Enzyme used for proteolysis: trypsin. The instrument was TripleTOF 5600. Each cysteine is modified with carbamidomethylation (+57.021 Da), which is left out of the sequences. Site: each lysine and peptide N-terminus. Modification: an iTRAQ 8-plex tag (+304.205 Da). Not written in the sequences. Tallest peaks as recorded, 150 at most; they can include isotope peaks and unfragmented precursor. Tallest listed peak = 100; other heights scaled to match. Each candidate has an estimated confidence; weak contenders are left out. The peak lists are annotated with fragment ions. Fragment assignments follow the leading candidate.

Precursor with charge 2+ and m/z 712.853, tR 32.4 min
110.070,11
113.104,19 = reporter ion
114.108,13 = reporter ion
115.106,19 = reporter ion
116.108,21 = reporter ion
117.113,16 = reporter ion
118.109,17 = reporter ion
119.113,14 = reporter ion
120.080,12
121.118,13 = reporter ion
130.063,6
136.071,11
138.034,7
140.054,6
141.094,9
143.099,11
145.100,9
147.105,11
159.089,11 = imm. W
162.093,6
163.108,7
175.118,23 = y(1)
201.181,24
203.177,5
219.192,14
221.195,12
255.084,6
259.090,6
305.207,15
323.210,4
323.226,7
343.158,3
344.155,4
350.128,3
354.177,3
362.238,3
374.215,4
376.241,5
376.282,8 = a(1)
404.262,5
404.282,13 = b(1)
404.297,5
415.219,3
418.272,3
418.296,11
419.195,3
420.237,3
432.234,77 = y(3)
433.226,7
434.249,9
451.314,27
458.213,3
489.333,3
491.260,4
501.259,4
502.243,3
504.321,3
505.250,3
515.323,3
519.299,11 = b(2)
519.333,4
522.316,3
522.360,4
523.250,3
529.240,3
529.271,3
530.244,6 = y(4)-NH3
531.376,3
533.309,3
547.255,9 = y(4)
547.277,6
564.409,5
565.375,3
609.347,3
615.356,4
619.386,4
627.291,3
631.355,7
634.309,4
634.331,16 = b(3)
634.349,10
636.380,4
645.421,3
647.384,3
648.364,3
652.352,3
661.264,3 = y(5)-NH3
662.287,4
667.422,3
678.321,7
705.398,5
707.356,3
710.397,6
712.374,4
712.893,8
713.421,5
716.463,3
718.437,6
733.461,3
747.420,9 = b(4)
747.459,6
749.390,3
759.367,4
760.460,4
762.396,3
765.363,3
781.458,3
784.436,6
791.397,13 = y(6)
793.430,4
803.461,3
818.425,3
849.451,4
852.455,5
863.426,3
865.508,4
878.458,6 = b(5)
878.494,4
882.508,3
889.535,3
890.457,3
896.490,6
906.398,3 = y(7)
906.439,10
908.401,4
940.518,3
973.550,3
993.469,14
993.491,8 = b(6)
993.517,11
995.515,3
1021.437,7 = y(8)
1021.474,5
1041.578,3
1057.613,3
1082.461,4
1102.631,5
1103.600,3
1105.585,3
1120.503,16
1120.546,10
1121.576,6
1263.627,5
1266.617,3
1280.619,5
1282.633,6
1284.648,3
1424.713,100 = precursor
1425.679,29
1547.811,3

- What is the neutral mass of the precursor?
  With 1.00728 as the proton mass, (m/z − 1.00728) × 2 = 1423.691 Da.

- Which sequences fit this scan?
  VDDLMN[Deamidated]WAR
Confidence: 99%
Runners-up: n/a

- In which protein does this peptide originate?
  NADH:ubiquinone oxidoreductase-like 20kDa subunit domain-containing protein (Ahy_B06g085847, A0A444YVR7), residues 67 to 75 (other genes whose proteins hold it: 1).

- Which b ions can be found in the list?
  b1, b2, b3, b4, b5 and b6.

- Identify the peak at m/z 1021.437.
  m/z 1021.437: y(8), the last 8 residues (DDLMNWAR), charge 1+.